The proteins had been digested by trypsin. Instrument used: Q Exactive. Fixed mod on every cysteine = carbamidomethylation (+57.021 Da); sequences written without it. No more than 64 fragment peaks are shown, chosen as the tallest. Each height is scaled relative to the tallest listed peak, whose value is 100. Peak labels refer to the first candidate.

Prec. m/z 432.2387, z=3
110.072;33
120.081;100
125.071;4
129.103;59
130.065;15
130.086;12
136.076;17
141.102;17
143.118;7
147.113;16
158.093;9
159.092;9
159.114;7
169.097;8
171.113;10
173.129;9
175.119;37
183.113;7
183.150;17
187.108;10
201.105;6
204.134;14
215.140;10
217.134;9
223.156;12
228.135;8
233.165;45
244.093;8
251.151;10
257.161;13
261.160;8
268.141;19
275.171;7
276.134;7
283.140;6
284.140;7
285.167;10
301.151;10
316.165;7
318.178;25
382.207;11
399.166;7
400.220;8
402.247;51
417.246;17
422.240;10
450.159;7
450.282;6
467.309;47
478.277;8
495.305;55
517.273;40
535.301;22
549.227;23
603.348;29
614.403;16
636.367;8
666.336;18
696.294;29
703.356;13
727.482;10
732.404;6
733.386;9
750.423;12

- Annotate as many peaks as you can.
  {"158.093": "y1-NH3", "159.092": "W immonium", "175.119": "y1", "228.135": "internal GAV", "244.093": "internal DGA", "257.161": "y2-NH3", "268.141": "b2-NH3", "285.167": "b2", "399.166": "internal PWD", "402.247": "y4", "467.309": "a4", "478.277": "b4-NH3", "495.305": "b4", "517.273": "y5", "703.356": "y6"}

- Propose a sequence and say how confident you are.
  1. QRPIPWDGAVR - 99%

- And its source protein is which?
  V-type proton ATPase subunit H (vma-13, Q7SGA4), residues 18 to 28.

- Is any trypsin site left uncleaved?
  It has none.

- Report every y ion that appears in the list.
  y1, y4, y5 and y6.